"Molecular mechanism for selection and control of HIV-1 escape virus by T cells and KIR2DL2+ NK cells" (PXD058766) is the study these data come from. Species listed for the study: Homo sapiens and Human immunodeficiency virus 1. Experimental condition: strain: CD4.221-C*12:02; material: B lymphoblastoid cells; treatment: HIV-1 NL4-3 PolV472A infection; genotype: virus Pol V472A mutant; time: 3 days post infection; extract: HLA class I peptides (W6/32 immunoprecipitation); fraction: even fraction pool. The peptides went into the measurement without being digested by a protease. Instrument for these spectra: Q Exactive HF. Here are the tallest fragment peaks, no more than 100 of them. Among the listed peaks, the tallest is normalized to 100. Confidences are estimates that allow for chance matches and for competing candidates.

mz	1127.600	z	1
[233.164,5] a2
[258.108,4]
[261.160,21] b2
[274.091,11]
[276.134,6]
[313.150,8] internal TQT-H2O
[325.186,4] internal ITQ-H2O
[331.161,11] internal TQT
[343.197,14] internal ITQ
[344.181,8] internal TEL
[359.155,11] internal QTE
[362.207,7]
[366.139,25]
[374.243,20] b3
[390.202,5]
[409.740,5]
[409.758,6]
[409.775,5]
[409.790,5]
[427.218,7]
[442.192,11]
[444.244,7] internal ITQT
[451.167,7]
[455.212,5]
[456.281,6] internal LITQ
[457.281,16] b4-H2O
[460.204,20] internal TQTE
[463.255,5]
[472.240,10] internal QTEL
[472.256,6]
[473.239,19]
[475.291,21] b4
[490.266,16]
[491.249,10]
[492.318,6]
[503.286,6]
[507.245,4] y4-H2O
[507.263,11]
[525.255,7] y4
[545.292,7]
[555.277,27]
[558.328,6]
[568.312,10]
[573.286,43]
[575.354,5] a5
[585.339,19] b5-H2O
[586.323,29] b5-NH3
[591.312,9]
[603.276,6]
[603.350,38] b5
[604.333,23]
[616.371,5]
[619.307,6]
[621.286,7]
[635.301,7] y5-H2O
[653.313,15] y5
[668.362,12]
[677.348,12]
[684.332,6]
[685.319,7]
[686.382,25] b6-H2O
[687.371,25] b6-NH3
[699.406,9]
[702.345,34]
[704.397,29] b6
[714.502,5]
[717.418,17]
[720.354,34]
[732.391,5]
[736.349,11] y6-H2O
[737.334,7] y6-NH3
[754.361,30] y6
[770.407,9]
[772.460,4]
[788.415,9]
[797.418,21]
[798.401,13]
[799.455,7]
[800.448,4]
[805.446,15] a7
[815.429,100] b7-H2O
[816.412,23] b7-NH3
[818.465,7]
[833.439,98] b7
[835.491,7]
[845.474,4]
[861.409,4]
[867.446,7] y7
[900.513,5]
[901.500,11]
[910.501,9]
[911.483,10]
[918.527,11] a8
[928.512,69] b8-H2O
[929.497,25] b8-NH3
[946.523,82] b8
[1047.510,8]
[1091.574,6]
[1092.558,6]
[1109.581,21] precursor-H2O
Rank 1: FLITQTELY
Confidence in the match: 0.99
Competing matches: none close
Modified residues: none; Elemental formula: C54H82N10O16; Calculated monoisotopic mass: 1126.5910 Da; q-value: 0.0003; Precursor neutral mass: 1126.593 Da; Order not shown by the fragments: F1-L2